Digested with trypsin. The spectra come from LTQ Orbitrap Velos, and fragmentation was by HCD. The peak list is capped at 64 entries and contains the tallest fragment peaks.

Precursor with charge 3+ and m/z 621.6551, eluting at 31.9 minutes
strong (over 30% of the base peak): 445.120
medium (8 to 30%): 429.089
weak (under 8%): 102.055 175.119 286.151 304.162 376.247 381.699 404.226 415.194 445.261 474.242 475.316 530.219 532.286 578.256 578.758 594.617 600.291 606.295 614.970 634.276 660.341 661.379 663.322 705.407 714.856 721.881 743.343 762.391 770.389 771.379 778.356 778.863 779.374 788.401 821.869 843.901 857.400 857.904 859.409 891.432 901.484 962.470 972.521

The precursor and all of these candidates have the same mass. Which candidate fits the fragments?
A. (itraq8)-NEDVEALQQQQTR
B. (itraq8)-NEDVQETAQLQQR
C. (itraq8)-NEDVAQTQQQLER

Answer: A
Series b and y, matched ions: 11 for A, 3 for B and 4 for C.

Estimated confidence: 99%
Assigned peaks:
b(3)	663.32
b(6)	962.47
b(5)	891.43
y(6)	788.40
y(1)	175.12
y(5)	660.34
b(4)	762.39
y(4)	532.29
y(7)	901.48
imm. E	102.06
y(6)-NH3	771.38
y(8)	972.52
y(6)-H2O	770.39
y(3)	404.23